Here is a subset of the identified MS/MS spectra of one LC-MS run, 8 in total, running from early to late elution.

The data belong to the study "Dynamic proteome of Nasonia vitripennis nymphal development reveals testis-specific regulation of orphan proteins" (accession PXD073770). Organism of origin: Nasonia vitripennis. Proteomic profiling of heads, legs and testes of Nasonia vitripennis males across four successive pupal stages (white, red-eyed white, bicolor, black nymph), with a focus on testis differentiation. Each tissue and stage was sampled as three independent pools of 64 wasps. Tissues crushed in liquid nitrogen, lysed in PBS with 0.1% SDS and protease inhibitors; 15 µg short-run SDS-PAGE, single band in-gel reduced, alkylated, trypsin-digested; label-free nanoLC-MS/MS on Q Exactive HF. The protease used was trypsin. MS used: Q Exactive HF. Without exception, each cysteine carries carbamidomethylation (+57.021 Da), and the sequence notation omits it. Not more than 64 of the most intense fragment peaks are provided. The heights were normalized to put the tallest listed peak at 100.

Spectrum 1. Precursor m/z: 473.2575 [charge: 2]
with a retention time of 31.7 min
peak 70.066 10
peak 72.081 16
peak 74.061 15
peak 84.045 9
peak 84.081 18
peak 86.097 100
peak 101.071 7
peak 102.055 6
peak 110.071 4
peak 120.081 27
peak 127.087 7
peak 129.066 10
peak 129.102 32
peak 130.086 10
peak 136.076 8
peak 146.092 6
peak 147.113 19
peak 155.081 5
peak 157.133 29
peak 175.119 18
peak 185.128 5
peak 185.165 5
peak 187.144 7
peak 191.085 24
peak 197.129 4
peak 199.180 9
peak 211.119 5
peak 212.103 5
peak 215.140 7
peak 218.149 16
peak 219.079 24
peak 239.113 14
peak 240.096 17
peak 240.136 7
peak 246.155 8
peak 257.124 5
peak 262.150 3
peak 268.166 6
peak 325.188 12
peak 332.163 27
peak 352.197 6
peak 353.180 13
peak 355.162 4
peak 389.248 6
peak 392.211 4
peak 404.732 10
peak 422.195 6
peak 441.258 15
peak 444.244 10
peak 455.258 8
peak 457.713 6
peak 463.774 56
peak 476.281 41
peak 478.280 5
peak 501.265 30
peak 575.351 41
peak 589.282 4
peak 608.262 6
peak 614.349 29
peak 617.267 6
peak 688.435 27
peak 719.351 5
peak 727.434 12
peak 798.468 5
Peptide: M(ox)ALLGPEAK
Estimated probability: 99%
Peak assignments:
peak 70.066 10 [imm(P)]
peak 72.081 16 [unknown]
peak 74.061 15 [unknown]
peak 84.045 9 [imm(E-H2O)]
peak 84.081 18 [imm(K-NH3)]
peak 86.097 100 [imm(L/I)]
peak 101.071 7 [unknown]
peak 102.055 6 [imm(E)]
peak 110.071 4 [unknown]
peak 120.081 27 [unknown]
peak 127.087 7 [unknown]
peak 129.066 10 [unknown]
peak 129.102 32 [y1-H2O]
peak 130.086 10 [y1-NH3]
peak 136.076 8 [unknown]
peak 146.092 6 [unknown]
peak 147.113 19 [y1]
peak 155.081 5 [b2-CH4SO]
peak 157.133 29 [unknown]
peak 175.119 18 [unknown]
peak 185.128 5 [unknown]
peak 185.165 5 [unknown]
peak 187.144 7 [unknown]
peak 191.085 24 [a2]
peak 197.129 4 [unknown]
peak 199.180 9 [unknown]
peak 211.119 5 [unknown]
peak 212.103 5 [unknown]
peak 215.140 7 [unknown]
peak 218.149 16 [y2]
peak 219.079 24 [b2]
peak 239.113 14 [unknown]
peak 240.096 17 [unknown]
peak 240.136 7 [unknown]
peak 246.155 8 [unknown]
peak 257.124 5 [unknown]
peak 262.150 3 [unknown]
peak 268.166 6 [b3-CH4SO]
peak 325.188 12 [unknown]
peak 332.163 27 [b3]
peak 352.197 6 [unknown]
peak 353.180 13 [unknown]
peak 355.162 4 [int. GPEA]
peak 389.248 6 [unknown]
peak 392.211 4 [unknown]
peak 404.732 10 [unknown]
peak 422.195 6 [unknown]
peak 441.258 15 [precursor-CH4SO^2+]
peak 444.244 10 [y4]
peak 455.258 8 [unknown]
peak 457.713 6 [unknown]
peak 463.774 56 [unknown]
peak 476.281 41 [unknown]
peak 478.280 5 [unknown]
peak 501.265 30 [y5]
peak 575.351 41 [unknown]
peak 589.282 4 [unknown]
peak 608.262 6 [unknown]
peak 614.349 29 [y6]
peak 617.267 6 [unknown]
peak 688.435 27 [unknown]
peak 719.351 5 [unknown]
peak 727.434 12 [y7]
peak 798.468 5 [y8]
Looks chimeric with: QQIVSTLR, 2+, precursor 472.78. Ions: 175.119 (y1) | 257.124 (b2) | 389.248 (y3) | 476.281 (y4) | 575.351 (y5) | 688.435 (y6)

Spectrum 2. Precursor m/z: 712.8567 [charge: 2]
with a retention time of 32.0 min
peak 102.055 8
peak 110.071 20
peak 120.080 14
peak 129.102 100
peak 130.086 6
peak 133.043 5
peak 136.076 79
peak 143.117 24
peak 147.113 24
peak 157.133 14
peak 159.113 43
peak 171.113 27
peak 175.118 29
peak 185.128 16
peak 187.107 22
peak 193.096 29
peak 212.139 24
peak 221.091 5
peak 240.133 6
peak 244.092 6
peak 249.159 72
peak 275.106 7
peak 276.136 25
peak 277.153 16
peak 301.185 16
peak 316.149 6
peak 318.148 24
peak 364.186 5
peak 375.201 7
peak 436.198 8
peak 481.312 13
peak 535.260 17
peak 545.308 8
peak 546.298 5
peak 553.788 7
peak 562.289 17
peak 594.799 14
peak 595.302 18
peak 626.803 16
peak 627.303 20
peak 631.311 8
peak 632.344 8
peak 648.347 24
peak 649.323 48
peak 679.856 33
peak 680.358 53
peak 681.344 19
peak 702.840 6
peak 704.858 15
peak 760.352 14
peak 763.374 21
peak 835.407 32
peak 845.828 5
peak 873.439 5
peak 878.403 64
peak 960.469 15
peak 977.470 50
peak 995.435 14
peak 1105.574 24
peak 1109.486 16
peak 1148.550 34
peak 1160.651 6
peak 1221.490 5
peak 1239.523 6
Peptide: YLSTSLEQQNNK
Estimated probability: 99%
Peak assignments:
peak 102.055 8 [imm(E)]
peak 110.071 20 [unknown]
peak 120.080 14 [unknown]
peak 129.102 100 [y1-H2O]
peak 130.086 6 [y1-NH3]
peak 133.043 5 [unknown]
peak 136.076 79 [imm(Y)]
peak 143.117 24 [unknown]
peak 147.113 24 [y1]
peak 157.133 14 [unknown]
peak 159.113 43 [unknown]
peak 171.113 27 [unknown]
peak 175.118 29 [unknown]
peak 185.128 16 [unknown]
peak 187.107 22 [unknown]
peak 193.096 29 [unknown]
peak 212.139 24 [unknown]
peak 221.091 5 [unknown]
peak 240.133 6 [unknown]
peak 244.092 6 [unknown]
peak 249.159 72 [a2]
peak 275.106 7 [unknown]
peak 276.136 25 [unknown]
peak 277.153 16 [b2]
peak 301.185 16 [unknown]
peak 316.149 6 [unknown]
peak 318.148 24 [unknown]
peak 364.186 5 [b3]
peak 375.201 7 [y3]
peak 436.198 8 [unknown]
peak 481.312 13 [unknown]
peak 535.260 17 [unknown]
peak 545.308 8 [unknown]
peak 546.298 5 [unknown]
peak 553.788 7 [unknown]
peak 562.289 17 [unknown]
peak 594.799 14 [unknown]
peak 595.302 18 [unknown]
peak 626.803 16 [unknown]
peak 627.303 20 [unknown]
peak 631.311 8 [y5]
peak 632.344 8 [unknown]
peak 648.347 24 [unknown]
peak 649.323 48 [unknown]
peak 679.856 33 [unknown]
peak 680.358 53 [unknown]
peak 681.344 19 [unknown]
peak 702.840 6 [unknown]
peak 704.858 15 [unknown]
peak 760.352 14 [y6]
peak 763.374 21 [unknown]
peak 835.407 32 [unknown]
peak 845.828 5 [unknown]
peak 873.439 5 [y7]
peak 878.403 64 [unknown]
peak 960.469 15 [y8]
peak 977.470 50 [unknown]
peak 995.435 14 [unknown]
peak 1105.574 24 [unknown]
peak 1109.486 16 [unknown]
peak 1148.550 34 [y10]
peak 1160.651 6 [unknown]
peak 1221.490 5 [unknown]
peak 1239.523 6 [unknown]
Looks chimeric with: AVM(ox)KVDDIVCTR, 2+, precursor 711.86. Ions: 171.113 (b2) | 175.118 (y1) | 318.148 (b3) | 436.198 (y3) | 535.260 (y4) | 545.308 (b5) | 648.347 (y5) | 763.374 (y6) | 878.403 (y7) | 977.470 (y8)

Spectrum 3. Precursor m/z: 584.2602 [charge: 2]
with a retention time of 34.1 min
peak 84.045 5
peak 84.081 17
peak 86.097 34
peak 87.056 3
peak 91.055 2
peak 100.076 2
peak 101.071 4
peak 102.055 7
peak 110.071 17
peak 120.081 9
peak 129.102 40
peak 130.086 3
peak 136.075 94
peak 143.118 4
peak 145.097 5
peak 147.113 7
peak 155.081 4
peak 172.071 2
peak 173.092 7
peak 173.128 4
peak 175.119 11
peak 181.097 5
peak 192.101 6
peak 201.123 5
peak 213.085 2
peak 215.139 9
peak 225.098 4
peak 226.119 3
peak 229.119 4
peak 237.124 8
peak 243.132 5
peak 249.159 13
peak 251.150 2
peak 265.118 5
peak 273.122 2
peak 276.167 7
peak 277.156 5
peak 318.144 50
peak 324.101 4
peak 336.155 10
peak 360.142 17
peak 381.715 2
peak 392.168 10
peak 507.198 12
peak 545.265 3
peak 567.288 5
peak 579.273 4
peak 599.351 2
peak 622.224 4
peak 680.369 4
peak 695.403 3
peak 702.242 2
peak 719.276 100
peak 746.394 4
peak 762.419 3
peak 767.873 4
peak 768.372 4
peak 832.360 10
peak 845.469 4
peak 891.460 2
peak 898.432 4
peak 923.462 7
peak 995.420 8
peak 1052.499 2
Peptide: ATYLPDDCGR
Estimated probability: 99%
Peak assignments:
peak 84.045 5 [unknown]
peak 84.081 17 [unknown]
peak 86.097 34 [imm(L/I)]
peak 87.056 3 [unknown]
peak 91.055 2 [unknown]
peak 100.076 2 [unknown]
peak 101.071 4 [unknown]
peak 102.055 7 [unknown]
peak 110.071 17 [unknown]
peak 120.081 9 [unknown]
peak 129.102 40 [unknown]
peak 130.086 3 [unknown]
peak 136.075 94 [imm(Y)]
peak 143.118 4 [unknown]
peak 145.097 5 [a2]
peak 147.113 7 [unknown]
peak 155.081 4 [b2-H2O]
peak 172.071 2 [unknown]
peak 173.092 7 [b2]
peak 173.128 4 [unknown]
peak 175.119 11 [y1]
peak 181.097 5 [unknown]
peak 192.101 6 [unknown]
peak 201.123 5 [unknown]
peak 213.085 2 [int. PD]
peak 215.139 9 [unknown]
peak 225.098 4 [unknown]
peak 226.119 3 [unknown]
peak 229.119 4 [unknown]
peak 237.124 8 [int. TY-CO]
peak 243.132 5 [unknown]
peak 249.159 13 [int. YL-CO]
peak 251.150 2 [unknown]
peak 265.118 5 [int. TY]
peak 273.122 2 [unknown]
peak 276.167 7 [unknown]
peak 277.156 5 [int. YL]
peak 318.144 50 [b3-H2O]
peak 324.101 4 [unknown]
peak 336.155 10 [b3]
peak 360.142 17 [y6^2+]
peak 381.715 2 [unknown]
peak 392.168 10 [y3]
peak 507.198 12 [y4]
peak 545.265 3 [unknown]
peak 567.288 5 [unknown]
peak 579.273 4 [unknown]
peak 599.351 2 [unknown]
peak 622.224 4 [y5]
peak 680.369 4 [unknown]
peak 695.403 3 [unknown]
peak 702.242 2 [unknown]
peak 719.276 100 [y6]
peak 746.394 4 [unknown]
peak 762.419 3 [unknown]
peak 767.873 4 [unknown]
peak 768.372 4 [unknown]
peak 832.360 10 [y7]
peak 845.469 4 [unknown]
peak 891.460 2 [unknown]
peak 898.432 4 [unknown]
peak 923.462 7 [unknown]
peak 995.420 8 [y8]
peak 1052.499 2 [unknown]

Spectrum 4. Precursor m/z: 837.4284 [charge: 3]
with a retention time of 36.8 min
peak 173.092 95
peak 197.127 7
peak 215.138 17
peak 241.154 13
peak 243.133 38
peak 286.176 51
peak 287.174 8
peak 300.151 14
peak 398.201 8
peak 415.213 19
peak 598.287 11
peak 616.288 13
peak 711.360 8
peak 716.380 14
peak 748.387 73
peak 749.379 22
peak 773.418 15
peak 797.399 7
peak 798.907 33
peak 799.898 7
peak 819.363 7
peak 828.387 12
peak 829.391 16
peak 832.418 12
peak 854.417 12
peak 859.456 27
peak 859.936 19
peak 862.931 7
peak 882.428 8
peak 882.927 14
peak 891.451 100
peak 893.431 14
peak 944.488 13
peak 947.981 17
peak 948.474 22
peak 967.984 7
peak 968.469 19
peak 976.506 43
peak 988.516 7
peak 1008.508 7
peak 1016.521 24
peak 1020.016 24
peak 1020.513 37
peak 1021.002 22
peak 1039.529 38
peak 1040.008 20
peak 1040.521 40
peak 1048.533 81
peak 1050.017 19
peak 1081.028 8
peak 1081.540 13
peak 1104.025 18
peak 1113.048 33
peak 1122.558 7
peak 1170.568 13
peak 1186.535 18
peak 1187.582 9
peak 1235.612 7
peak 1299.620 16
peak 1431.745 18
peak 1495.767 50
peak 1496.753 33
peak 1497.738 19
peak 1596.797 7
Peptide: TALEGSGLGQTPVIM(ox)AGNHEQQKK
Estimated probability: 90%
Peak assignments:
peak 173.092 95 [b2]
peak 197.127 7 [int. PV]
peak 215.138 17 [int. LE-CO]
peak 241.154 13 [unknown]
peak 243.133 38 [int. LE]
peak 286.176 51 [b3]
peak 287.174 8 [unknown]
peak 300.151 14 [unknown]
peak 398.201 8 [unknown]
peak 415.213 19 [b4]
peak 598.287 11 [b7-H2O]
peak 616.288 13 [b7]
peak 711.360 8 [b8-H2O]
peak 716.380 14 [unknown]
peak 748.387 73 [y13^2+]
peak 749.379 22 [unknown]
peak 773.418 15 [unknown]
peak 797.399 7 [unknown]
peak 798.907 33 [y14^2+]
peak 799.898 7 [unknown]
peak 819.363 7 [unknown]
peak 828.387 12 [unknown]
peak 829.391 16 [unknown]
peak 832.418 12 [unknown]
peak 854.417 12 [y15-NH3^2+]
peak 859.456 27 [unknown]
peak 859.936 19 [unknown]
peak 862.931 7 [y15^2+]
peak 882.428 8 [unknown]
peak 882.927 14 [y16-NH3^2+]
peak 891.451 100 [y16^2+]
peak 893.431 14 [unknown]
peak 944.488 13 [unknown]
peak 947.981 17 [y17^2+]
peak 948.474 22 [y17^2+ iso1]
peak 967.984 7 [y18-NH3^2+]
peak 968.469 19 [unknown]
peak 976.506 43 [y18^2+]
peak 988.516 7 [unknown]
peak 1008.508 7 [unknown]
peak 1016.521 24 [unknown]
peak 1020.016 24 [y19^2+]
peak 1020.513 37 [y19^2+ iso1]
peak 1021.002 22 [unknown]
peak 1039.529 38 [y9]
peak 1040.008 20 [y20-NH3^2+]
peak 1040.521 40 [unknown]
peak 1048.533 81 [y20^2+]
peak 1050.017 19 [unknown]
peak 1081.028 8 [unknown]
peak 1081.540 13 [unknown]
peak 1104.025 18 [unknown]
peak 1113.048 33 [y21^2+]
peak 1122.558 7 [y10-CH4SO]
peak 1170.568 13 [unknown]
peak 1186.535 18 [unknown]
peak 1187.582 9 [unknown]
peak 1235.612 7 [unknown]
peak 1299.620 16 [unknown]
peak 1431.745 18 [unknown]
peak 1495.767 50 [y13]
peak 1496.753 33 [unknown]
peak 1497.738 19 [unknown]
peak 1596.797 7 [y14]

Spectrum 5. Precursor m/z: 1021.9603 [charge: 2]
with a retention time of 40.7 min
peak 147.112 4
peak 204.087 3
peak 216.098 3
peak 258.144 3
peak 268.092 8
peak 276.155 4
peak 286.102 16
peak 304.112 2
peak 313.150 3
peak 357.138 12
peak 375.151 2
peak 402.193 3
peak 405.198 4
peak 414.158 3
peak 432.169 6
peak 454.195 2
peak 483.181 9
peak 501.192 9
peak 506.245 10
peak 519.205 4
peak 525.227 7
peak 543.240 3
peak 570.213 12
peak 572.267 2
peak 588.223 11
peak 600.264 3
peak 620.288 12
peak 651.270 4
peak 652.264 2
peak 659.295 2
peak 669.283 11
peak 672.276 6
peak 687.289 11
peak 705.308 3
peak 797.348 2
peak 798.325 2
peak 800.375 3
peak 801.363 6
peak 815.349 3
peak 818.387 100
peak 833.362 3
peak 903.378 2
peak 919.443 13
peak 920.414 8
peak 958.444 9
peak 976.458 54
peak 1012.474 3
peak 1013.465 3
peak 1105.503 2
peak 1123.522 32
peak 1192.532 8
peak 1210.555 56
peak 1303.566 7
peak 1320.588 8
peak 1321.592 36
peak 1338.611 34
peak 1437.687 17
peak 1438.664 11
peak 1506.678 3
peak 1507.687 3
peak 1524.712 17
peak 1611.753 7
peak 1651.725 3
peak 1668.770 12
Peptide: DSTAGSSVQSFGTPTNTEEK
Estimated probability: 99%
Peak assignments:
peak 147.112 4 [y1]
peak 204.087 3 [unknown]
peak 216.098 3 [int. QS]
peak 258.144 3 [y2-H2O]
peak 268.092 8 [unknown]
peak 276.155 4 [y2]
peak 286.102 16 [b3-H2O]
peak 304.112 2 [b3]
peak 313.150 3 [int. PTN]
peak 357.138 12 [b4-H2O]
peak 375.151 2 [b4]
peak 402.193 3 [unknown]
peak 405.198 4 [y3]
peak 414.158 3 [b5-H2O]
peak 432.169 6 [b5]
peak 454.195 2 [unknown]
peak 483.181 9 [unknown]
peak 501.192 9 [b6-H2O]
peak 506.245 10 [y4]
peak 519.205 4 [b6]
peak 525.227 7 [unknown]
peak 543.240 3 [int. PTNTE]
peak 570.213 12 [unknown]
peak 572.267 2 [unknown]
peak 588.223 11 [b7-H2O]
peak 600.264 3 [unknown]
peak 620.288 12 [y5]
peak 651.270 4 [unknown]
peak 652.264 2 [unknown]
peak 659.295 2 [unknown]
peak 669.283 11 [unknown]
peak 672.276 6 [unknown]
peak 687.289 11 [b8-H2O]
peak 705.308 3 [b8]
peak 797.348 2 [unknown]
peak 798.325 2 [unknown]
peak 800.375 3 [y7-H2O]
peak 801.363 6 [y7-NH3]
peak 815.349 3 [b9-H2O]
peak 818.387 100 [y7]
peak 833.362 3 [b9]
peak 903.378 2 [b10-NH3]
peak 919.443 13 [y8]
peak 920.414 8 [unknown]
peak 958.444 9 [y9-H2O]
peak 976.458 54 [y9]
peak 1012.474 3 [unknown]
peak 1013.465 3 [unknown]
peak 1105.503 2 [y10-H2O]
peak 1123.522 32 [y10]
peak 1192.532 8 [y11-H2O]
peak 1210.555 56 [y11]
peak 1303.566 7 [unknown]
peak 1320.588 8 [y12-H2O]
peak 1321.592 36 [y12-NH3]
peak 1338.611 34 [y12]
peak 1437.687 17 [y13]
peak 1438.664 11 [unknown]
peak 1506.678 3 [unknown]
peak 1507.687 3 [y14-NH3]
peak 1524.712 17 [y14]
peak 1611.753 7 [y15]
peak 1651.725 3 [y16-NH3]
peak 1668.770 12 [y16]

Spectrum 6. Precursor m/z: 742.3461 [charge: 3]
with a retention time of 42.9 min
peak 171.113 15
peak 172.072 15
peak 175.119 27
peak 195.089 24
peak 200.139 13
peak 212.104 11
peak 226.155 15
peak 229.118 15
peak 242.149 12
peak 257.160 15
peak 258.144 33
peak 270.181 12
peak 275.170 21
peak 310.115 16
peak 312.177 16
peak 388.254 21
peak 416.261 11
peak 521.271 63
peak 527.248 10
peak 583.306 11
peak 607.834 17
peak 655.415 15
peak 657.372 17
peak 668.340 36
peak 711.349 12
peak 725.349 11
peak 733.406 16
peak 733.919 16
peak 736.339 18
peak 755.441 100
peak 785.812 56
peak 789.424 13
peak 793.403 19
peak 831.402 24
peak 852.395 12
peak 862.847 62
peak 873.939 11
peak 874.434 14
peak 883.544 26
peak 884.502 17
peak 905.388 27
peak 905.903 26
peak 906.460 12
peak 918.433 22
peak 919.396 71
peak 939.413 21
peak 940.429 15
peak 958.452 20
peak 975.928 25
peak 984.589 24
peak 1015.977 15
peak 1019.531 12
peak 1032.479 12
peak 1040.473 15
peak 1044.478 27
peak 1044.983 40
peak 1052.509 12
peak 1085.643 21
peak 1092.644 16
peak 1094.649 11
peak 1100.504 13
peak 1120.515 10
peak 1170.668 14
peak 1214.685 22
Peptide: HGDFYNCQDRYNPGILQK
Estimated probability: 90%
Peak assignments:
peak 171.113 15 [unknown]
peak 172.072 15 [unknown]
peak 175.119 27 [unknown]
peak 195.089 24 [b2]
peak 200.139 13 [unknown]
peak 212.104 11 [unknown]
peak 226.155 15 [unknown]
peak 229.118 15 [unknown]
peak 242.149 12 [unknown]
peak 257.160 15 [y2-H2O]
peak 258.144 33 [y2-NH3]
peak 270.181 12 [unknown]
peak 275.170 21 [y2]
peak 310.115 16 [b3]
peak 312.177 16 [unknown]
peak 388.254 21 [y3]
peak 416.261 11 [unknown]
peak 521.271 63 [unknown]
peak 527.248 10 [unknown]
peak 583.306 11 [unknown]
peak 607.834 17 [unknown]
peak 655.415 15 [y6]
peak 657.372 17 [unknown]
peak 668.340 36 [unknown]
peak 711.349 12 [unknown]
peak 725.349 11 [unknown]
peak 733.406 16 [unknown]
peak 733.919 16 [unknown]
peak 736.339 18 [precursor-H2O^3+]
peak 755.441 100 [unknown]
peak 785.812 56 [b12^2+]
peak 789.424 13 [unknown]
peak 793.403 19 [unknown]
peak 831.402 24 [unknown]
peak 852.395 12 [unknown]
peak 862.847 62 [b14^2+]
peak 873.939 11 [unknown]
peak 874.434 14 [unknown]
peak 883.544 26 [unknown]
peak 884.502 17 [unknown]
peak 905.388 27 [unknown]
peak 905.903 26 [unknown]
peak 906.460 12 [unknown]
peak 918.433 22 [unknown]
peak 919.396 71 [b15^2+]
peak 939.413 21 [unknown]
peak 940.429 15 [unknown]
peak 958.452 20 [y15^2+]
peak 975.928 25 [b16^2+]
peak 984.589 24 [unknown]
peak 1015.977 15 [y16^2+]
peak 1019.531 12 [unknown]
peak 1032.479 12 [unknown]
peak 1040.473 15 [unknown]
peak 1044.478 27 [y17^2+]
peak 1044.983 40 [y17^2+ iso1]
peak 1052.509 12 [unknown]
peak 1085.643 21 [unknown]
peak 1092.644 16 [unknown]
peak 1094.649 11 [unknown]
peak 1100.504 13 [unknown]
peak 1120.515 10 [unknown]
peak 1170.668 14 [unknown]
peak 1214.685 22 [unknown]
Looks chimeric with: GLVETTKPLEIQR, 2+, precursor 742.43. Ions: 171.113 (b2) | 175.119 (y1) | 270.181 (b3) | 416.261 (y3) | 755.441 (y6) | 984.589 (y8)

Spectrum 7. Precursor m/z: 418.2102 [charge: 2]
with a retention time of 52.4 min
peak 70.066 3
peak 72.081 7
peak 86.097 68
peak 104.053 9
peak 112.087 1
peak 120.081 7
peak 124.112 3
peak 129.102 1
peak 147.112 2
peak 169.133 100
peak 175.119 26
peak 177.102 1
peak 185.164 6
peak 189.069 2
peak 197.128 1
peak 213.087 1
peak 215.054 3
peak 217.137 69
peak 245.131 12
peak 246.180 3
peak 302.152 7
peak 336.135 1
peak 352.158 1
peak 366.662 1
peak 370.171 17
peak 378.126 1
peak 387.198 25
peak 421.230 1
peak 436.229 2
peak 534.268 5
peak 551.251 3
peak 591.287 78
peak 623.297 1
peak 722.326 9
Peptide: LMGFPDR
Estimated probability: 99%
Peak assignments:
peak 70.066 3 [imm(P)]
peak 72.081 7 [unknown]
peak 86.097 68 [imm(L/I)]
peak 104.053 9 [imm(M)]
peak 112.087 1 [imm(R-NH3)]
peak 120.081 7 [imm(F)]
peak 124.112 3 [unknown]
peak 129.102 1 [unknown]
peak 147.112 2 [unknown]
peak 169.133 100 [unknown]
peak 175.119 26 [y1]
peak 177.102 1 [unknown]
peak 185.164 6 [unknown]
peak 189.069 2 [int. MG]
peak 197.128 1 [unknown]
peak 213.087 1 [int. PD]
peak 215.054 3 [unknown]
peak 217.137 69 [a2]
peak 245.131 12 [b2]
peak 246.180 3 [unknown]
peak 302.152 7 [b3]
peak 336.135 1 [int. MGF]
peak 352.158 1 [unknown]
peak 366.662 1 [unknown]
peak 370.171 17 [y3-NH3]
peak 378.126 1 [unknown]
peak 387.198 25 [y3]
peak 421.230 1 [unknown]
peak 436.229 2 [unknown]
peak 534.268 5 [y4]
peak 551.251 3 [unknown]
peak 591.287 78 [y5]
peak 623.297 1 [unknown]
peak 722.326 9 [y6]

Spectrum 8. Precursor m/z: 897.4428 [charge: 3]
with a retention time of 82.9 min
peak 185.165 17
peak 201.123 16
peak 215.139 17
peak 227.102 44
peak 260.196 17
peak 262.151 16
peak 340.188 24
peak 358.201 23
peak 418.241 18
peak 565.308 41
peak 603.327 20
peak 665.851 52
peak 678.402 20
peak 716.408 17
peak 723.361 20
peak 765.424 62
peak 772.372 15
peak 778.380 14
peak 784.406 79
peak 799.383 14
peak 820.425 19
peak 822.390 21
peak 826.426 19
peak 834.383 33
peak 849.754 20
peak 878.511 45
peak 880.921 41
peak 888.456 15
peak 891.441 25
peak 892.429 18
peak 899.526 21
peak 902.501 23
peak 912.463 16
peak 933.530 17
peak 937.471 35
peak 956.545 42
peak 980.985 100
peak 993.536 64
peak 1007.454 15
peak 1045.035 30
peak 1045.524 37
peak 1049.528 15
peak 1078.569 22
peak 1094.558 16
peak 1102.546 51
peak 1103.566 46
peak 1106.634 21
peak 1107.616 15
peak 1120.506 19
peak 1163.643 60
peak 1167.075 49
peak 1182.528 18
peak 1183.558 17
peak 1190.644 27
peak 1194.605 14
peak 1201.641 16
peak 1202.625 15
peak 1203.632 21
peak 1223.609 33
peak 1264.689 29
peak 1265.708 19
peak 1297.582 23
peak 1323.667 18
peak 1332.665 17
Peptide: (ac)-TTLEDKSIWEDGEETLREEVLR
Estimated probability: 90%
Peak assignments:
peak 185.165 17 [unknown]
peak 201.123 16 [unknown]
peak 215.139 17 [unknown]
peak 227.102 44 [b2-H2O]
peak 260.196 17 [unknown]
peak 262.151 16 [unknown]
peak 340.188 24 [b3-H2O]
peak 358.201 23 [b3]
peak 418.241 18 [unknown]
peak 565.308 41 [unknown]
peak 603.327 20 [unknown]
peak 665.851 52 [y11^2+]
peak 678.402 20 [unknown]
peak 716.408 17 [unknown]
peak 723.361 20 [y12^2+]
peak 765.424 62 [unknown]
peak 772.372 15 [unknown]
peak 778.380 14 [y19^3+]
peak 784.406 79 [unknown]
peak 799.383 14 [b7-H2O]
peak 820.425 19 [unknown]
peak 822.390 21 [unknown]
peak 826.426 19 [unknown]
peak 834.383 33 [unknown]
peak 849.754 20 [y21^3+]
peak 878.511 45 [unknown]
peak 880.921 41 [y14^2+]
peak 888.456 15 [unknown]
peak 891.441 25 [precursor-H2O^3+]
peak 892.429 18 [unknown]
peak 899.526 21 [unknown]
peak 902.501 23 [unknown]
peak 912.463 16 [b8-H2O]
peak 933.530 17 [unknown]
peak 937.471 35 [y15^2+]
peak 956.545 42 [unknown]
peak 980.985 100 [y16^2+]
peak 993.536 64 [unknown]
peak 1007.454 15 [unknown]
peak 1045.035 30 [y17^2+]
peak 1045.524 37 [unknown]
peak 1049.528 15 [unknown]
peak 1078.569 22 [unknown]
peak 1094.558 16 [unknown]
peak 1102.546 51 [y18^2+]
peak 1103.566 46 [unknown]
peak 1106.634 21 [unknown]
peak 1107.616 15 [unknown]
peak 1120.506 19 [unknown]
peak 1163.643 60 [unknown]
peak 1167.075 49 [y19^2+]
peak 1182.528 18 [unknown]
peak 1183.558 17 [unknown]
peak 1190.644 27 [unknown]
peak 1194.605 14 [unknown]
peak 1201.641 16 [unknown]
peak 1202.625 15 [unknown]
peak 1203.632 21 [unknown]
peak 1223.609 33 [y20^2+]
peak 1264.689 29 [unknown]
peak 1265.708 19 [unknown]
peak 1297.582 23 [unknown]
peak 1323.667 18 [unknown]
peak 1332.665 17 [unknown]